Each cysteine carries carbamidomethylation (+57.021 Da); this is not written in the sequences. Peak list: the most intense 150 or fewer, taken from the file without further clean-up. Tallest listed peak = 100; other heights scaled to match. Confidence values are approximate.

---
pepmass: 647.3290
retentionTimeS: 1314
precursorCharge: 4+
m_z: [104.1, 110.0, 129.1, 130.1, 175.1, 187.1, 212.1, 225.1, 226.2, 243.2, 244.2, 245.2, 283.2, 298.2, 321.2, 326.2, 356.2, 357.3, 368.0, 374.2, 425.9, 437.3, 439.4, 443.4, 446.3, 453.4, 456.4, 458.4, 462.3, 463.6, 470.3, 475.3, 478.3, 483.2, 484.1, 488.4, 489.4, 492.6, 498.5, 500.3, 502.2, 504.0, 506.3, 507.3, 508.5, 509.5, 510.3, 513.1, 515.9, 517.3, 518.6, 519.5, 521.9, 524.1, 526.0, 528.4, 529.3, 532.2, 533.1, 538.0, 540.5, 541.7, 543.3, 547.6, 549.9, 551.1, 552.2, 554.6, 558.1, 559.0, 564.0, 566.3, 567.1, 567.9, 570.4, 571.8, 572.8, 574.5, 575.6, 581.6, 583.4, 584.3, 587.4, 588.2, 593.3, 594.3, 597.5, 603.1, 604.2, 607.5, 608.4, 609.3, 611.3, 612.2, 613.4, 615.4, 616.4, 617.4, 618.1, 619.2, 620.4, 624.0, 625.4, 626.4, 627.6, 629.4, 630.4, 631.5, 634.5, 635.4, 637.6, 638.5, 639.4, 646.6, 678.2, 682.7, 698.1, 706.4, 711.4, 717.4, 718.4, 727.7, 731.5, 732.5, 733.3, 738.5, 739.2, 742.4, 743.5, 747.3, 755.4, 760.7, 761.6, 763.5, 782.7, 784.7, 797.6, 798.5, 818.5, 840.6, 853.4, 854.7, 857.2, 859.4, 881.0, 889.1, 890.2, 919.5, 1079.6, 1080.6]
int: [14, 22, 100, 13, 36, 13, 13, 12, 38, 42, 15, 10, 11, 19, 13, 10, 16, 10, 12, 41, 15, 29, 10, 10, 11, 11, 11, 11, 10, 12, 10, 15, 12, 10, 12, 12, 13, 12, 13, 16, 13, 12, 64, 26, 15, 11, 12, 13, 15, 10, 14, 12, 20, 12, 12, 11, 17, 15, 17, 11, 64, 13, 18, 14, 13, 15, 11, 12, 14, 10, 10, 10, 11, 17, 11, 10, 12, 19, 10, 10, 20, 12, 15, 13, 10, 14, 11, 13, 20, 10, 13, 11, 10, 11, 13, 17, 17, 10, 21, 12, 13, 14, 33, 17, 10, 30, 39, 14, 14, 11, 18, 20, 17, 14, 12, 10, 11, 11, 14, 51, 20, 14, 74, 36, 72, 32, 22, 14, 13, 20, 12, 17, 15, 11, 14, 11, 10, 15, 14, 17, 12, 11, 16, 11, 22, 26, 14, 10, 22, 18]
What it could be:
1. GGKMPGGPKPGGGPGM[Oxidation]GAPGGHPKPPHR	likely
2. GGKM[Oxidation]PGGPKPGGGPGMGAPGGHPKPPHR	unlikely
The peaks do not settle the modification site.
Organism: Mus musculus
Observed mass: 2585.287 Da
Fragment annotation under the best match:
| m/z | ion |
|---|---|
| 104.1 | imm. M |
| 110.0 | imm. H |
| 175.1 | y1 |
| 226.2 | b3-NH3 |
| 243.2 | b3 |
| 374.2 | b4 |
| 506.3 | y4 |
| 507.3 | y4 isotope |
| 540.5 | y10^2+ |
| 634.5 | y5 |
| 731.5 | y6 |
| 732.5 | y6 isotope |
| 738.5 | y24^3+ |
| 840.6 | y18^2+ |
| 889.1 | y19^2+ |
| 1079.6 | y10 |
| 1080.6 | y10 isotope |

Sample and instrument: The sample under study is from Mus musculus. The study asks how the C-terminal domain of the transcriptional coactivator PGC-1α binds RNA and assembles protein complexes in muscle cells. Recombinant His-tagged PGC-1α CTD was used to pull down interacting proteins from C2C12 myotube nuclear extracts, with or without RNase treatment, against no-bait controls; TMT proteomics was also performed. For digestion, trypsin was used. Fragments were measured at unit resolution, so match them within 0.5 m/z.